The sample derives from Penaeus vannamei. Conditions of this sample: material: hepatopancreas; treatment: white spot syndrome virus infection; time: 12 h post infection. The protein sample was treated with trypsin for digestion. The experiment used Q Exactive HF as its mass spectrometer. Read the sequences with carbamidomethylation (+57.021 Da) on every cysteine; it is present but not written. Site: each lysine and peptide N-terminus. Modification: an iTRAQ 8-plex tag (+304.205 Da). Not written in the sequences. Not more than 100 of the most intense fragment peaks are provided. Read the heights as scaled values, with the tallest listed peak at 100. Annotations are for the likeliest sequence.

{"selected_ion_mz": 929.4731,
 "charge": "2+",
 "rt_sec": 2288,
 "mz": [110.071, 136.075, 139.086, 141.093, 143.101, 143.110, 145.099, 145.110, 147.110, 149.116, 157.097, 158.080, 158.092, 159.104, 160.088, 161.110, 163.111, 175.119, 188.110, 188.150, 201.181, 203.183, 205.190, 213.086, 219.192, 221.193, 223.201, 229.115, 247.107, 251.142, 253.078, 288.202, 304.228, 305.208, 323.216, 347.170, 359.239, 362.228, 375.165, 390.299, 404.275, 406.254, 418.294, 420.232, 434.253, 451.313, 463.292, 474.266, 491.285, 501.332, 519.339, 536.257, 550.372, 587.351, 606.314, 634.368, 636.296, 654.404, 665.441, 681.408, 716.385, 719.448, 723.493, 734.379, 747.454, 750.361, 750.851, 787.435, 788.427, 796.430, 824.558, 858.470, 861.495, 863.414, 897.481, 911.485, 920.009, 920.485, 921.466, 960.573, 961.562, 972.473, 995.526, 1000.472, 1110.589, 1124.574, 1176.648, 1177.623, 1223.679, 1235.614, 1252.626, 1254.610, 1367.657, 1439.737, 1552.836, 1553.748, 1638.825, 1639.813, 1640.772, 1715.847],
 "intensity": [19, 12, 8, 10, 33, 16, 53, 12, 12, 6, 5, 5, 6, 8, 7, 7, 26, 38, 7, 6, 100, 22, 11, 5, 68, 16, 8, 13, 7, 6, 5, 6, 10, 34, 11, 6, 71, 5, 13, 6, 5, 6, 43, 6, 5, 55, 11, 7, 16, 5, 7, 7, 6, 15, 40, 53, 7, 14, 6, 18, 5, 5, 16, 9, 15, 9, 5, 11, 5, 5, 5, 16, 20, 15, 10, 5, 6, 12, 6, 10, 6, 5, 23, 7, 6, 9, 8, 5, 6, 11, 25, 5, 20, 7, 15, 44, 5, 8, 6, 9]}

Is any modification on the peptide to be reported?
No, none.

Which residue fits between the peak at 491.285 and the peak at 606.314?
Gap of 115.029 observed, consistent with residue mass 115.027 for aspartate (D).

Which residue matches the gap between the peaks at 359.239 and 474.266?
Observed difference: 115.027. Matching residue: aspartate (D). Residue mass: 115.027.

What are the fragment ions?
y_1 +R at 175.119, y_2 +L at 288.202, y_3 +A at 359.239, y_4 +D at 474.266, y_5 +L at 587.351, y_6 +E at 716.385, y_7 +A at 787.435, y_8 +A at 858.470, y_9 +H at 995.526, y_10 +E at 1124.574, y_11 +Q at 1252.626, y_12 +D at 1367.657, b_1 +W at 491.285, b_2 +D at 606.314, b_3 +Q at 734.379, b_4 +E at 863.414, b_5 +H at 1000.472, b_6 2+ +A at 536.257, b_8 2+ +AE at 636.296, b_10 2+ +LD at 750.361, y_1-NH3 at 158.092, y_11-NH3 at 1235.614, b_11-NH3 at 1553.748, a_1 at 463.292, precursor-H2O 2+ at 920.485, imm. H at 110.071

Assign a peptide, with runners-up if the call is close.
* WDQEHAAELDALR (99%)
Likely also present: LTDINVTDTEK (2+, m/z 929.02): y_1 at 451.313, b_3 at 634.368, y_3 at 681.408, b_4 at 747.454, y_4 at 796.430, b_5 at 861.495, y_5 at 897.481, y_7 at 1110.589, y_8 at 1223.679